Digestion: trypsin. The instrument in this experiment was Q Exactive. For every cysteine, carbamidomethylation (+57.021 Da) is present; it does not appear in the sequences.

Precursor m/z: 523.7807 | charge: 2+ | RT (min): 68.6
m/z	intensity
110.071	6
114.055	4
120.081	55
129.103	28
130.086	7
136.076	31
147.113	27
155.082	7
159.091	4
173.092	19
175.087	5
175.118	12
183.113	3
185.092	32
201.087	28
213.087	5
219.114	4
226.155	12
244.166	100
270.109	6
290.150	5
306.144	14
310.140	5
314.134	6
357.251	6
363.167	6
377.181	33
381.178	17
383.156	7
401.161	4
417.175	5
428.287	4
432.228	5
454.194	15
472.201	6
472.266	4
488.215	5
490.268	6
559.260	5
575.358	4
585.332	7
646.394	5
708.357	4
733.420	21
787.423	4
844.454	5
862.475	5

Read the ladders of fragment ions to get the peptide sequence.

At charge 2+, a precursor m/z of 523.7807 gives a neutral mass of 1045.547 Da.

y ladder, starting at 19.018 for water plus a proton, read from the C-terminus:
y1 147.113: +128.095 = K
y2 244.166: +97.053 = P
y3 357.251: +113.085 = L/I
y4 428.287: +71.036 = A
y5 575.358: +147.071 = F
y6 646.394: +71.036 = A
y7 733.420: +87.026 = S
y8 862.475: +129.055 = E
Difference between MH+ and the last y ion: 184.08 = possibly P + S (order not shown)

In the b series, reading runs from the N-terminus and begins at a proton (1.007):
b1 114.055: +113.048 = A with the terminal +42.01
b2 185.092: +71.037 = A
b3 314.134: +129.042 = E
b4 401.161: +87.027 = S
b5 472.201: +71.040 = A

The match is [+42.0106]-AAESAFAIPK (calculated mass 1045.544 Da). Note that the steps do not separate L from I.

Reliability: 99%
Peak labels: b1+ at 114.055, imm F at 120.081, y1-H2O+ at 129.103, y1-NH3+ at 130.086, y1+ at 147.113, internal AE-CO at 173.092, b2+ at 185.092, internal AE at 201.087, internal AF at 219.114, y2-H2O+ at 226.155, y2+ at 244.166, internal AFA at 290.150, internal SAF at 306.144, b3+ at 314.134, y3+ at 357.251, internal SAFA at 377.181, b4-H2O+ at 383.156, b4+ at 401.161, y4+ at 428.287, b5-H2O+ at 454.194, b5+ at 472.201, y5+ at 575.358, y6+ at 646.394, y7+ at 733.420, y8-H2O+ at 844.454, y8+ at 862.475